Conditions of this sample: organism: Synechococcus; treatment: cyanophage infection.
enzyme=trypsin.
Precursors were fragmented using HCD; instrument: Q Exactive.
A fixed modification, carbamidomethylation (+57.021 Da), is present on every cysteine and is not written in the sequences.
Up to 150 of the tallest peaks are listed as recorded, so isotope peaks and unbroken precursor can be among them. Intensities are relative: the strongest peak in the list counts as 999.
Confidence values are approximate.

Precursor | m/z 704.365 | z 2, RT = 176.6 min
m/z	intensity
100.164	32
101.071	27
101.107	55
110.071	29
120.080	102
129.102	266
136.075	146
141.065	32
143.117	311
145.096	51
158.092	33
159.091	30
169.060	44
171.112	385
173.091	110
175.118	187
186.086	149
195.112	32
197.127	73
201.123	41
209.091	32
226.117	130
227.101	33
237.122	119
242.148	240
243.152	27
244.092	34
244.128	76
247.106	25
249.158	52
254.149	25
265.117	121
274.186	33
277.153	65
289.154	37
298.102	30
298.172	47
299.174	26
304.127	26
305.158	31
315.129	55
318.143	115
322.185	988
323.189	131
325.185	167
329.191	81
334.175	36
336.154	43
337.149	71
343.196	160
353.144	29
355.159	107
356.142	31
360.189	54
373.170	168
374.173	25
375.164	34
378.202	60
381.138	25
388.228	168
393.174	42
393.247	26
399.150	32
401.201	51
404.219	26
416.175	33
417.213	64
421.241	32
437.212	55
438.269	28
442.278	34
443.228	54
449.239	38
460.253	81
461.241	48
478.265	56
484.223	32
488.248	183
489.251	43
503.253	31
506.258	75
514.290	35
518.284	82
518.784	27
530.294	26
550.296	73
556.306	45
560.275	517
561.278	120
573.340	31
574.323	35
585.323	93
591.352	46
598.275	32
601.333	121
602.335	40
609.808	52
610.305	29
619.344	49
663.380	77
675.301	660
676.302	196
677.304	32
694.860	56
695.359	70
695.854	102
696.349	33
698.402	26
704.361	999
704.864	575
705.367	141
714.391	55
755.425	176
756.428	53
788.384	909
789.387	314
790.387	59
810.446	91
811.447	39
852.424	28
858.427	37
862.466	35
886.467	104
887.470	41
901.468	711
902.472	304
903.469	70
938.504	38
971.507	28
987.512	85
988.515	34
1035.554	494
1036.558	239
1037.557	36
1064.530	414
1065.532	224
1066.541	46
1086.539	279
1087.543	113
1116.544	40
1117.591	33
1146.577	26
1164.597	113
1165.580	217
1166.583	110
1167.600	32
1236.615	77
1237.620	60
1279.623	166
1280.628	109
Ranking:
#1 KN(+0.98)EPQFLLDFR	firm, 99%
Modified residues: deamidation on N2
Chemical formula: C65H98N16O19
Monoisotopic mass: 1406.7194 Da
Explained intensity: 36%
Bonds covered: 10 of 10
Fragment annotation: imm(Q) = 101.071 | a1 = 101.107 | imm(F) = 120.080 | y1-NH3 = 158.092 | y1 = 175.118 | b2-H2O = 226.117 | b2-NH3 = 227.101 | b2 = 244.128 | y2-NH3 = 305.158 | y2 = 322.185 | y2 iso1 = 323.189 | b3-H2O = 355.159 | b3-NH3 = 356.142 | b3 = 373.170 | b3 iso1 = 374.173 | y3 = 437.212 | y7-NH3++ = 461.241 | y8++ = 518.284 | y8++ iso1 = 518.784 | y4 = 550.296 | b5 = 598.275 | y5 = 663.380 | precursor-H2O++ = 695.359 | precursor-NH3++ = 695.854 | precursor-NH3++ iso1 = 696.349 | precursor++ = 704.361 | precursor++ iso1 = 704.864 | precursor++ iso2 = 705.367 | y6 = 810.446 | y6 iso1 = 811.447 | b7 = 858.427 | y7 = 938.504 | b8 = 971.507 | y8 = 1035.554 | y8 iso1 = 1036.558 | y8 iso2 = 1037.557 | b9 = 1086.539 | b9 iso1 = 1087.543 | y9-H2O = 1146.577 | y9 = 1164.597 | y10 = 1279.623 | y10 iso1 = 1280.628